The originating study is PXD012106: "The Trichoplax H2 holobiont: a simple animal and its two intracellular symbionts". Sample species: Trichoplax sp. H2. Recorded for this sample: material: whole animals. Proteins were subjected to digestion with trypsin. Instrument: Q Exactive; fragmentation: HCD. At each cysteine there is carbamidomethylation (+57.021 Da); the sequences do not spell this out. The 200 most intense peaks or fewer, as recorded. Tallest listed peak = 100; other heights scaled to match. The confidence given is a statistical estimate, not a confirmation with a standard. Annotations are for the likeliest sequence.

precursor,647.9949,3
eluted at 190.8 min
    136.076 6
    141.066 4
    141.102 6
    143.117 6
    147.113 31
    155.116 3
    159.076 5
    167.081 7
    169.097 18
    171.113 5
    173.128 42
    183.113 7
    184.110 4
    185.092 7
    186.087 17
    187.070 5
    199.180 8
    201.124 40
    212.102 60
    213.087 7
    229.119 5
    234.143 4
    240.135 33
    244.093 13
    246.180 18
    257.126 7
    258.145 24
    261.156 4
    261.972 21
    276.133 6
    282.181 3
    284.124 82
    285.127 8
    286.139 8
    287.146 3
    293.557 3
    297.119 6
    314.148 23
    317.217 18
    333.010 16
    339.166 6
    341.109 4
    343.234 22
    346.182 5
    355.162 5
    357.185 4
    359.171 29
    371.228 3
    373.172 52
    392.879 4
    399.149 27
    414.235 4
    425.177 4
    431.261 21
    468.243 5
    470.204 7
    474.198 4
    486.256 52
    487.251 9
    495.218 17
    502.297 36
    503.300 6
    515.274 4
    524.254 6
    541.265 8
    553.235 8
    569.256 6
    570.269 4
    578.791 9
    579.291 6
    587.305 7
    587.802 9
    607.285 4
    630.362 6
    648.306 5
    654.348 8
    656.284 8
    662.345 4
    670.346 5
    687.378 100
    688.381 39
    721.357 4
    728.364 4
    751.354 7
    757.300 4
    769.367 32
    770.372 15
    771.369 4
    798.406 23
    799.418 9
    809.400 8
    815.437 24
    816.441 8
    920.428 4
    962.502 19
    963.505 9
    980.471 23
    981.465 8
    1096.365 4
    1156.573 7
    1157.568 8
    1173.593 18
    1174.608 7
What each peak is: 147.11 (y1 +K) | 246.18 (y2 +V) | 317.22 (y3 +A) | 431.26 (y4 +N) | 502.30 (y5 +A) | 630.36 (y6 +Q) | 687.38 (y7 +G) | 815.44 (y8 +Q) | 962.50 (y9 +F) | 1173.59 (y11 +PN) | 587.31 (y11^2+) | 201.12 (b2 +IS) | 258.15 (b3 +G) | 371.23 (b4 +L) | 486.26 (b5 +D) | 654.35 (b7 +PA) | 769.37 (b8 +D) | 980.47 (b10 +PN) | 414.24 (y4-17) | 670.35 (y7-17) | 798.41 (y8-17) | 1156.57 (y11-17) | 578.79 (y11-17^2+) | 183.11 (b2-18) | 240.14 (b3-18) | 468.24 (b5-18) | 751.35 (b8-18) | 173.13 (a2) | 343.23 (a4) | 141.10 (int. PA-28) | 143.12 (int. GL-28) | 159.08 (int. AD-28) | 169.10 (int. PA) | 171.11 (int. GL) | 184.11 (int. PN-28) | 185.09 (int. DP-28) | 186.09 (int. QG) | 187.07 (int. AD) | 212.10 (int. PN) | 213.09 (int. DP) | 229.12 (int. LD) | 257.13 (int. GQA) | 276.13 (int. FQ) | 284.12 (int. DPA) | 286.14 (int. GLD) | 314.15 (int. QGQ) | 359.17 (int. PNF) | 373.17 (int. SGLD) | 399.15 (int. DPAD) | 474.20 (int. DPNF) | 495.22 (int. PADPN) | 285.13 (int. DPA iso1) | 503.30 (y5 iso1) | 579.29 (y11-17^2+ iso1) | 587.80 (y11^2+ iso1) | 688.38 (y7 iso1) | 770.37 (b8 iso1) | 771.37 (b8 iso2) | 816.44 (y8 iso1) | 963.51 (y9 iso1) | 1157.57 (y11-17 iso1)
Peptide: ISGLDPADPNFQGQANAVK - 99%
Modifications: none; Protein match: PLAT domain-containing protein (TRIADDRAFT_64060, B3S1S4); Measured neutral mass: 1940.963 Da; Stretches of unproven order: I1-S2, P6-A7, P9-N10